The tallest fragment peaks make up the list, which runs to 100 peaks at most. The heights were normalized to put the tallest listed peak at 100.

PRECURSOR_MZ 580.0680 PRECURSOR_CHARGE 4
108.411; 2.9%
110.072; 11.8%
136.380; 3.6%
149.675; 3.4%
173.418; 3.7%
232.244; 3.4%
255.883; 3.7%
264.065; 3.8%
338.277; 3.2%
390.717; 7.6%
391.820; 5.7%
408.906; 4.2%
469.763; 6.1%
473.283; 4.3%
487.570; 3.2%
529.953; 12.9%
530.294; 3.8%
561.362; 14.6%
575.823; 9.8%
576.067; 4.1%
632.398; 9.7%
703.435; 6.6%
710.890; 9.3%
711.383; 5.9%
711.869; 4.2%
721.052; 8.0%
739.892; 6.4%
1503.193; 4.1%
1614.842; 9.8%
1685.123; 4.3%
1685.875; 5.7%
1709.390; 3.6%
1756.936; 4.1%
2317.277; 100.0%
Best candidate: [TMT6plex]-ATK[TMT6plex]ADSVC[Propionamide]DGHAAGQK[TMT6plex]
P(correct): 90%
Precursor mass error: -1.5 ppm
Matched intensity: 61%
Bond coverage: 4 of 15
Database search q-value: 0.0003
Fragment matches:
* 561.362 = y3 +GQK[TMT6plex]
* 632.398 = y4 +A
* 703.435 = y5 +A
* 710.890 = b9++
* 1614.842 = b11 +GH
* 1685.875 = b12 +A
* 1756.936 = b13 +A
* 575.823 = parent-NH3++++
* 2317.277 = parent
* 110.072 = Imm-H

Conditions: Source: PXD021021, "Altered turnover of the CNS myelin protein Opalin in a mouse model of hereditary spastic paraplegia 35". The sample was prepared from Mus musculus. Protease: trypsin. The data come from LTQ Orbitrap Velos. The peak lists were processed by MaxQuant, which moves fragments of known charge to their 1+ m/z.